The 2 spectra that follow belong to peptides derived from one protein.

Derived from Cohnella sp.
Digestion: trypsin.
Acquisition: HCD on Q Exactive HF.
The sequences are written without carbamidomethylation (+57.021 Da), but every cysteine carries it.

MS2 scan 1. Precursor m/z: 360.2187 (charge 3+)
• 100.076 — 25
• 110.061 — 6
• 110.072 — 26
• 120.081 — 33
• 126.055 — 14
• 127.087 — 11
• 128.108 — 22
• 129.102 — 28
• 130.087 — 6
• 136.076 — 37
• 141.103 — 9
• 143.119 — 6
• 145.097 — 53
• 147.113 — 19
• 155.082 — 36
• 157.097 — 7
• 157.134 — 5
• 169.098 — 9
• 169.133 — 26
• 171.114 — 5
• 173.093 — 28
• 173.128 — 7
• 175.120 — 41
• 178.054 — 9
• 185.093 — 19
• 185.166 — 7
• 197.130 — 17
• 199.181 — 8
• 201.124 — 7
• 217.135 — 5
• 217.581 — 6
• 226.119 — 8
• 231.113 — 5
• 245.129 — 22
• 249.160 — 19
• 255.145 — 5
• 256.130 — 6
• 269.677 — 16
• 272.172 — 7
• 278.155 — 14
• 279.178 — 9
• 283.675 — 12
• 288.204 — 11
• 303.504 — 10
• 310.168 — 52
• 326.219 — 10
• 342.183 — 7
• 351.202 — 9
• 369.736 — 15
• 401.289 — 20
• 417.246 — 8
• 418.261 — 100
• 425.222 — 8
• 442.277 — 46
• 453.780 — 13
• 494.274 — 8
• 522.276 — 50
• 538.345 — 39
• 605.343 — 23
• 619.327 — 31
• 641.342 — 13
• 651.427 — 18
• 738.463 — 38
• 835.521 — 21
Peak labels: 175.12 [y1], 288.20 [y2], 401.29 [y3], 538.35 [y4], 269.68 [y4(2+)], 651.43 [y5], 326.22 [y5(2+)], 738.46 [y6], 369.74 [y6(2+)], 835.52 [y7], 418.26 [y7(2+)], 279.18 [y7(3+)], 453.78 [y8(2+)], 173.09 [b2], 155.08 [b2-18], 226.12 [b3-18], 145.10 [a2], 141.10 [int AP-28], 157.10 [int PS-28], 169.10 [int AP], 173.13 [int SI-28], 185.09 [int PS], 201.12 [int SI], 256.13 [int APS], 110.07 [imm. H]
Possible sequences:
#1 ATAPSIHLIR [0.99]

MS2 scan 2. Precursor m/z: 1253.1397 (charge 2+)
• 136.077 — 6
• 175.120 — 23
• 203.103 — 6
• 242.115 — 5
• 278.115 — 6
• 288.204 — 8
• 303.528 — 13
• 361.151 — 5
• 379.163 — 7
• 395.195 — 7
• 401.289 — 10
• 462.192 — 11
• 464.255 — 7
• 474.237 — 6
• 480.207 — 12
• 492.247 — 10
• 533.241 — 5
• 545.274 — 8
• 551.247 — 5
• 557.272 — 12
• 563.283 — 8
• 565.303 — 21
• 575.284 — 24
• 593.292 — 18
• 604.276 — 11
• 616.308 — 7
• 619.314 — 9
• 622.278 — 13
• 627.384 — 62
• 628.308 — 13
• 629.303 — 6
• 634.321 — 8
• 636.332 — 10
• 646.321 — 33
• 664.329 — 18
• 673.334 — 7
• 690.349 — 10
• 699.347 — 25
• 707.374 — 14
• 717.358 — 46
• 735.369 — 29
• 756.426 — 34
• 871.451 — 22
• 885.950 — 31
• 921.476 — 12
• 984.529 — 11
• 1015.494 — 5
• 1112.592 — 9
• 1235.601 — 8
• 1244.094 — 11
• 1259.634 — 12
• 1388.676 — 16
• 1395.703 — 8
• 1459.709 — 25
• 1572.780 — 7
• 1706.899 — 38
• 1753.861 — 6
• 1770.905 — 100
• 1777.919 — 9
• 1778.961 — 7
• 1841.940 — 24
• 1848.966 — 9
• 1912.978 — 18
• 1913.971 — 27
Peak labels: 175.12 [y1], 288.20 [y2], 401.29 [y3], 627.38 [y5], 756.43 [y6], 871.45 [y7], 984.53 [y8], 1112.59 [y9], 1259.63 [y10], 1388.68 [y11], 1459.71 [y12], 1572.78 [y13], 1770.91 [y15], 885.95 [y15(2+)], 1841.94 [y16], 921.48 [y16(2+)], 1912.98 [y17], 203.10 [b2], 480.21 [b5], 593.29 [b6], 664.33 [b7], 735.37 [b8], 1706.90 [y15-64], 1753.86 [y15-17], 1848.97 [y17-64], 242.12 [b3-18], 462.19 [b5-18], 575.28 [b6-18], 646.32 [b7-18], 717.36 [b8-18], 565.30 [a6], 636.33 [a7], 707.37 [a8], 278.12 [int GYG], 379.16 [int TGYG], 136.08 [imm. Y], 1913.97 [y17 iso1]
Possible sequences:
#1 TTGYGIAAPTLAEM[Oxidation]QLDEPELIR [0.99]

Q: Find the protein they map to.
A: Stage IV sporulation protein A (spoIVA, A0ABT6TF68, Cohnella hashimotonis).

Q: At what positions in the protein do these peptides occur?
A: TTGYGIAAPTLAEMQLDEPELIR (362-384), ATAPSIHLIR (395-404).

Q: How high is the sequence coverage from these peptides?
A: Of 492 residues, they cover 33 (7%).